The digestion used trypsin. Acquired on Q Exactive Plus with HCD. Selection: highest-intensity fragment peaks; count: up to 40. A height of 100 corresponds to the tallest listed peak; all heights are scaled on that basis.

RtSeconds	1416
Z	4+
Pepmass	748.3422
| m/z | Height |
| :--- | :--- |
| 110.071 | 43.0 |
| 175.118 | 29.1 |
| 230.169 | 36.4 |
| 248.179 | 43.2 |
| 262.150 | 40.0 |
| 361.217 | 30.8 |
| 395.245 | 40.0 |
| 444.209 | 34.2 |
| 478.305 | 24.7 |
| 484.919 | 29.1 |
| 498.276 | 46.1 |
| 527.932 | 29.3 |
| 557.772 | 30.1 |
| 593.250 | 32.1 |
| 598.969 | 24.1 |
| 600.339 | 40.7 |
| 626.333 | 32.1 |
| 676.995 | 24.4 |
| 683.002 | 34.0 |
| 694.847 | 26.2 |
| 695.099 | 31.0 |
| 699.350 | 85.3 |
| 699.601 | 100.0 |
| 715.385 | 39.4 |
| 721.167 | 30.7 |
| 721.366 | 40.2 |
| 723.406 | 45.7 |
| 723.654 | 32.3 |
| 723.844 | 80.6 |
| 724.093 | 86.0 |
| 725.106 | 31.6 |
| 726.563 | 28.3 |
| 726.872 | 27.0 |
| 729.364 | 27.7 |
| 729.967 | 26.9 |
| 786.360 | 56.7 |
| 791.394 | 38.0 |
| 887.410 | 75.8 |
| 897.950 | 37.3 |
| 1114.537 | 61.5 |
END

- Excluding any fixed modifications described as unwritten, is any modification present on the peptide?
  Yes, namely a TMT 6/10/11-plex tag on the N-terminus, a TMT 6/10/11-plex tag on K1, phosphorylation on S7, phosphorylation on S8 and carbamidomethylation on C16.

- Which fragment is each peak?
  175.118 (y1 +R) | 262.150 (y2 +S) | 361.217 (y3 +V) | 498.276 (y4 +H) | 626.333 (y5 +Q) | 786.360 (y6 +C(cam)) | 887.410 (y7 +T) | 444.209 (y7 2+) | 1114.537 (y10 +GGL) | 557.772 (y10 2+) | 478.305 (b4 2+) | 600.339 (b6 2+ +ED) | 593.250 (b10 3+) | 723.844 (p-H3PO4 4+) | 110.071 (immonium H) | 230.169 (intact tag) | 724.093 (p-H3PO4 4+ 13C)

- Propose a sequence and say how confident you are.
  (tmt)-K(tmt)PRDEDS(ph)S(ph)DEVGGLTC(cam)QHVSR
ID confidence: almost certain
Other contenders: none in contention

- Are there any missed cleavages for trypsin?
  Yes, 1: after R3.